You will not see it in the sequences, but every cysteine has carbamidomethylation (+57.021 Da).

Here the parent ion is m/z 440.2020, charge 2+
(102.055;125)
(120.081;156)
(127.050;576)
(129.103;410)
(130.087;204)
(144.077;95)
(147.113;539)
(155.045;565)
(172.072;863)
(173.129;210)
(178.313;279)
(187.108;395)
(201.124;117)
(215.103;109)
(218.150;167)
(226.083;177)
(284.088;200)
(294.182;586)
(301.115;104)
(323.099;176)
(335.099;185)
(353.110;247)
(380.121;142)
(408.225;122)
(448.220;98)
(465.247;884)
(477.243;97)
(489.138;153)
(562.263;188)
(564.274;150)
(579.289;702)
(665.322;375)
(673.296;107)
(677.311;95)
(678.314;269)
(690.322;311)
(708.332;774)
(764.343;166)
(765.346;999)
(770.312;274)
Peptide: GNENGNFK (99%)
Mods: none
Precursor error: +1.4 ppm
Precursor neutral mass: 878.389 Da
Stretches of unproven order: G1-N2
Interpreted peaks: {"102.055": "immonium E", "120.081": "immonium F", "129.103": "y1-H2O", "130.087": "y1-NH3", "144.077": "a2", "147.113": "y1", "155.045": "b2-NH3", "172.072": "b2", "284.088": "b3-NH3", "294.182": "y2", "301.115": "b3", "408.225": "y3", "448.220": "y4-NH3", "465.247": "y4", "562.263": "y5-NH3", "579.289": "y5", "690.322": "y6-H2O", "708.332": "y6"}

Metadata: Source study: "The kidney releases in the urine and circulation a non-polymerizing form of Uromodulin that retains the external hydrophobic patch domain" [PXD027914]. Origin (species): Homo sapiens. The protease used was trypsin. Ion dissociation was performed by HCD.